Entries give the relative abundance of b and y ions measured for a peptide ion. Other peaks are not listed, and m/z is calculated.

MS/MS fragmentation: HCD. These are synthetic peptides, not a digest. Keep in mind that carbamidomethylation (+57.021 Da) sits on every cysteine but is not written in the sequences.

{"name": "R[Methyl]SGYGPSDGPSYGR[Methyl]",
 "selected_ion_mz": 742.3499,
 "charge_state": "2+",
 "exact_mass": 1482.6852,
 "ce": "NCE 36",
 "msms": [[189.135,16,"y1"],[475.222,2,"y9^2"],[478.241,2,"b4"],[535.262,7,"b5"],[593.304,4,"y5"],[632.315,2,"b6"],[650.326,100,"y6"],[719.347,7,"b7"],[834.374,78,"b8"],[891.396,14,"b9"],[949.437,6,"y9"],[1006.459,7,"y10"],[1075.480,10,"b11"],[1169.522,3,"y11"],[1226.544,7,"y12"],[1295.565,9,"b13"],[1313.576,8,"y13"]]}

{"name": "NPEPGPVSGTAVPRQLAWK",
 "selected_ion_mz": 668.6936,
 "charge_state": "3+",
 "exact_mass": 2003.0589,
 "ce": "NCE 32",
 "msms": [[147.113,6,"y1"],[212.103,36,"b2"],[333.192,9,"y2"],[341.146,29,"b3"],[404.229,3,"y3"],[449.767,2,"y7^2"],[585.343,1,"y10^2"],[613.854,7,"y11^2"],[657.370,24,"y12^2"],[706.904,4,"y13^2"],[755.430,17,"y14^2"],[783.941,17,"y15^2"],[832.468,100,"y16^2"],[896.989,2,"y17^2"],[898.526,17,"y7"],[997.594,3,"y8"],[1068.631,4,"y9"],[1169.679,2,"y10"],[1226.700,6,"y11"],[1313.732,8,"y12"]]}

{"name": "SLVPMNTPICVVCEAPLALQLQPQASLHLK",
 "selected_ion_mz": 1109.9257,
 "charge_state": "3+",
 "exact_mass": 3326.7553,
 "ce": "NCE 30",
 "msms": [[147.113,2,"y1"],[201.123,55,"b2"],[260.197,5,"y2"],[300.192,11,"b3"],[397.256,16,"y3"],[447.264,6,"y8^2"],[510.340,5,"y4"],[597.372,9,"y5"],[668.409,8,"y6"],[743.376,4,"b7"],[796.468,3,"y7"],[828.993,10,"y15^2"],[893.520,100,"y8"],[1009.049,1,"y18^2"],[1021.579,17,"y9"],[1113.543,2,"b10"],[1134.663,24,"y10"],[1212.612,2,"b11"],[1262.722,14,"y11"],[1293.201,4,"y23^2"],[1343.725,2,"y24^2"],[1375.806,11,"y12"],[1446.843,7,"y13"],[1514.793,4,"y27^2"],[1559.927,1,"y14"],[1656.979,13,"y15"],[1728.017,2,"y16"]]}

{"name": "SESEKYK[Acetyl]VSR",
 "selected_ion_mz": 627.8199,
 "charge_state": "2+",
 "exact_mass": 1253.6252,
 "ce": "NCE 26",
 "msms": [[175.119,6,"y1"],[217.082,25,"b2"],[262.151,13,"y2"],[304.114,8,"b3"],[361.219,10,"y3"],[411.745,13,"y6^2"],[433.157,10,"b4"],[476.267,10,"y7^2"],[519.783,100,"y8^2"],[531.325,22,"y4"],[561.251,6,"b5"],[584.304,10,"y9^2"],[694.388,61,"y5"],[724.315,8,"b6"],[822.483,29,"y6"],[894.420,6,"b7"],[951.526,9,"y7"],[993.489,7,"b8"],[1038.558,29,"y8"],[1080.521,3,"b9"]]}

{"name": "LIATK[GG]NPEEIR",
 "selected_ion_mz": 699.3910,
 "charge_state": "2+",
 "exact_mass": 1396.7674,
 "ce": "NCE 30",
 "msms": [[175.119,14,"y1"],[227.175,43,"b2"],[288.203,19,"y2"],[298.213,14,"b3"],[379.196,2,"y6^2"],[399.260,5,"b4"],[417.246,8,"y3"],[500.265,16,"y7^2"],[546.288,12,"y4"],[550.788,42,"y8^2"],[555.793,3,"b9^2"],[586.307,49,"y9^2"],[641.398,6,"b5"],[642.849,18,"y10^2"],[643.341,91,"y5"],[755.441,7,"b6"],[757.384,83,"y6"],[999.522,38,"y7"],[1100.569,40,"y8"],[1110.579,3,"b9"],[1171.607,100,"y9"],[1284.691,3,"y10"]]}

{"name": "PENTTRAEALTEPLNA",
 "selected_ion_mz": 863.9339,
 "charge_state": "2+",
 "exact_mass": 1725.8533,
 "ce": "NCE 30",
 "msms": [[204.098,37,"y2"],[227.103,10,"b2"],[317.182,7,"y3"],[341.146,4,"b3"],[414.235,97,"y4"],[450.215,2,"b8^2"],[485.733,8,"b9^2"],[542.275,10,"b10^2"],[543.277,5,"y5"],[592.799,7,"b11^2"],[657.320,17,"b12^2"],[699.342,3,"b6"],[705.847,16,"b13^2"],[762.389,3,"b14^2"],[770.379,4,"b7"],[899.422,13,"b8"],[970.459,15,"b9"],[1083.543,28,"b10"],[1184.591,19,"b11"],[1313.633,100,"b12"],[1500.765,2,"y14"],[1523.770,7,"b14"]]}

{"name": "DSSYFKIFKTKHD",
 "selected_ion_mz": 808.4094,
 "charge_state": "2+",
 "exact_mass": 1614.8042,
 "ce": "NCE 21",
 "msms": [[271.104,76,"y2"],[399.199,6,"y3"],[453.162,4,"b4"],[500.246,13,"y4"],[582.332,4,"y9^2"],[600.230,9,"b5"],[628.341,7,"y5"],[663.864,6,"y10^2"],[673.361,9,"b11^2"],[707.380,9,"y11^2"],[728.325,4,"b6"],[741.891,76,"b12^2"],[750.896,100,"y12^2"],[775.410,19,"y6"],[841.409,16,"b7"],[888.494,16,"y7"],[1016.589,8,"y8"],[1116.572,6,"b9"],[1163.657,5,"y9"],[1217.620,5,"b10"],[1345.715,19,"b11"]]}

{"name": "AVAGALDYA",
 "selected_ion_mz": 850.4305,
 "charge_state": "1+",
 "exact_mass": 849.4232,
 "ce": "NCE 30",
 "msms": [[171.113,26,"b2"],[242.150,33,"b3"],[253.118,35,"y2"],[299.171,49,"b4"],[368.145,9,"y3"],[370.208,100,"b5"],[481.229,11,"y4"],[483.293,20,"b6"],[598.320,37,"b7"],[680.325,6,"y7"],[761.383,6,"b8"]]}

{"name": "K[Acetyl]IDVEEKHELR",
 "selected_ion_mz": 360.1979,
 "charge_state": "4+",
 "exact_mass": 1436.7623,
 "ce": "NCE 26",
 "msms": [[175.119,22,"y1"],[228.138,3,"y5^3"],[271.152,9,"y6^3"],[277.656,43,"y4^2"],[284.197,35,"b2"],[288.203,45,"y2"],[314.171,3,"b5^2"],[341.182,9,"b8^3"],[341.703,24,"y5^2"],[347.189,22,"y8^3"],[385.532,13,"y9^3"],[399.224,100,"b3"],[406.225,35,"y6^2"],[417.246,54,"y3"],[423.226,8,"y10^3"],[470.746,56,"y7^2"],[498.292,14,"b4"],[511.269,2,"b8^2"],[520.280,32,"y8^2"],[554.305,80,"y4"],[577.794,58,"y9^2"],[627.335,2,"b5"],[634.336,3,"y10^2"],[682.399,10,"y5"],[811.442,7,"y6"],[940.485,4,"y7"]]}

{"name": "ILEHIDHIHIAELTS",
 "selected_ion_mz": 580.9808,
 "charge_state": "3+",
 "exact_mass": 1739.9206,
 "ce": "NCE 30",
 "msms": [[106.050,26,"y1"],[207.098,25,"y2"],[227.175,7,"b2"],[356.218,2,"b3"],[429.727,1,"b7^2"],[493.277,5,"b4"],[554.799,38,"b9^2"],[606.361,4,"b5"],[611.341,21,"b10^2"],[646.859,27,"b11^2"],[711.380,100,"b12^2"],[721.388,4,"b6"],[767.922,21,"b13^2"],[818.446,3,"b14^2"],[858.447,5,"b7"],[971.531,6,"b8"],[1108.590,4,"b9"],[1221.674,1,"b10"]]}

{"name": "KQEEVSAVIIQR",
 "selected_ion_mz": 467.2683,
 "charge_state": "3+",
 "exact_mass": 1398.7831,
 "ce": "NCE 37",
 "msms": [[175.119,30,"y1"],[208.634,2,"y3^2"],[257.161,5,"b2"],[265.176,2,"y4^2"],[303.178,30,"y2"],[351.177,3,"b6^2"],[386.203,5,"b3"],[416.262,90,"y3"],[515.246,17,"b4"],[529.346,100,"y4"],[614.314,10,"b5"],[628.414,26,"y5"],[699.451,10,"y6"],[701.346,7,"b6"],[772.384,19,"b7"],[786.483,6,"y7"],[871.452,6,"b8"]]}

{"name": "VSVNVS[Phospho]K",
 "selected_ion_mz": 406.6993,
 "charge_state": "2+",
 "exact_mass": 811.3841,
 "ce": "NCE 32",
 "msms": [[147.113,15,"y1"],[187.108,100,"b2"],[314.111,23,"y2"],[400.219,14,"b4"],[527.223,15,"y4"],[626.291,22,"y5"],[713.323,45,"y6"]]}

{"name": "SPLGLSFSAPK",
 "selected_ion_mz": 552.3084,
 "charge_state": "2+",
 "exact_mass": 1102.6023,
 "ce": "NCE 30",
 "msms": [[147.113,3,"y1"],[185.092,37,"b2"],[244.166,30,"y2"],[298.176,14,"b3"],[315.203,5,"y3"],[355.198,13,"b4"],[402.235,6,"y4"],[460.266,4,"y9^2"],[468.282,7,"b5"],[508.792,46,"y10^2"],[549.303,6,"y5"],[555.314,1,"b6"],[636.335,33,"y6"],[749.419,18,"y7"],[789.414,1,"b8"],[806.441,100,"y8"],[860.451,2,"b9"],[919.525,49,"y9"],[1016.578,2,"y10"]]}